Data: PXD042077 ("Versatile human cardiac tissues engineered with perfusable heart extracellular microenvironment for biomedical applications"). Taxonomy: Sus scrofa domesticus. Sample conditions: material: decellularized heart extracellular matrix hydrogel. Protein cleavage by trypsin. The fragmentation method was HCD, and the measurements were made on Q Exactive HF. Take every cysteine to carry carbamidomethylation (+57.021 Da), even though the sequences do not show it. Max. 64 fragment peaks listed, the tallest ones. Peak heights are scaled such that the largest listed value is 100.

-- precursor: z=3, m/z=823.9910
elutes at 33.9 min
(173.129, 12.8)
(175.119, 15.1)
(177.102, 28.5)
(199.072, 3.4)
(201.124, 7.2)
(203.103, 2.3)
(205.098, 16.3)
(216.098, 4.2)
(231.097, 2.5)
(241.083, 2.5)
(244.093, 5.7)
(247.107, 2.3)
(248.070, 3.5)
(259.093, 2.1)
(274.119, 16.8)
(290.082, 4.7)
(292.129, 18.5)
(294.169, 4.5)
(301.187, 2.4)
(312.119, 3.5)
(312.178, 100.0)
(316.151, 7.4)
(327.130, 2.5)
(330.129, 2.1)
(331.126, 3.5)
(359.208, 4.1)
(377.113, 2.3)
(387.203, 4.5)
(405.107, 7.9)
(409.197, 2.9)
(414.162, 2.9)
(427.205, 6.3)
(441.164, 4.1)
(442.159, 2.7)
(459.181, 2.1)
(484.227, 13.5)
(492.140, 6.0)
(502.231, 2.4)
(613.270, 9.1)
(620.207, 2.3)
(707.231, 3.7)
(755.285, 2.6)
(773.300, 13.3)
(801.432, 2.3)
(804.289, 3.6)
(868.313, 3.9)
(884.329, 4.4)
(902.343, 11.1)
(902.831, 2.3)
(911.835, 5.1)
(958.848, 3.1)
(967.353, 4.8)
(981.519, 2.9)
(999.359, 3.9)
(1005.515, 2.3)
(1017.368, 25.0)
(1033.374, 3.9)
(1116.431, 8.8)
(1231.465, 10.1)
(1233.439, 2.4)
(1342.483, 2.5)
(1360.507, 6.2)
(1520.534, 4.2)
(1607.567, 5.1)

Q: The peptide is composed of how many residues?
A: Number of residues: 22.

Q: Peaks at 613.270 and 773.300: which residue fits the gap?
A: Measured gap 160.030 versus residue mass 160.031: a match to cysteine (C) with carbamidomethylation.

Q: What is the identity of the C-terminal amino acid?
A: Arginine (R)

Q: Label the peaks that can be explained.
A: {"y1": 175.119, "y2": 312.178, "y3": 427.205, "y4": 484.227, "y5": 613.270, "y6": 773.300, "y7": 902.343, "y8": 1017.368, "y9": 1116.431, "y10": 1231.465, "y11": 1360.507, "y12": 1520.534, "y13": 1607.567, "y13^2+": 804.289, "y15^2+": 868.313, "y16^2+": 911.835, "y18^2+": 1033.374, "b2": 205.098, "b3": 292.129, "y2-H2O": 294.169, "y3-H2O": 409.197, "y6-H2O": 755.285, "y7-H2O": 884.329, "y8-H2O": 999.359, "y16-H2O^2+": 902.831, "y17-NH3^2+": 967.353, "b3-H2O": 274.119, "b4-H2O": 387.203, "b5-H2O": 502.231, "a2": 177.102, "internal SL-CO": 173.129, "internal SL": 201.124, "internal QS": 216.098, "internal DQ": 244.093, "internal SC": 248.070, "internal CE": 290.082, "internal SLD": 316.151, "internal DVD": 330.129, "internal DQS": 331.126, "internal SCE": 377.113, "internal CED": 405.107, "internal SCED": 492.140}

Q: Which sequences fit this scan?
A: GFSLDQSGASCEDVDECEGN[Deamidated]HR (very high)

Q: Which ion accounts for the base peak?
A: The peak at m/z 312.178 is y2: the last 2 residues (HR), charge 1+.

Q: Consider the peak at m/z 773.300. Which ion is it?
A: m/z 773.300: y6, the last 6 residues (CEGNHR), charge 1+.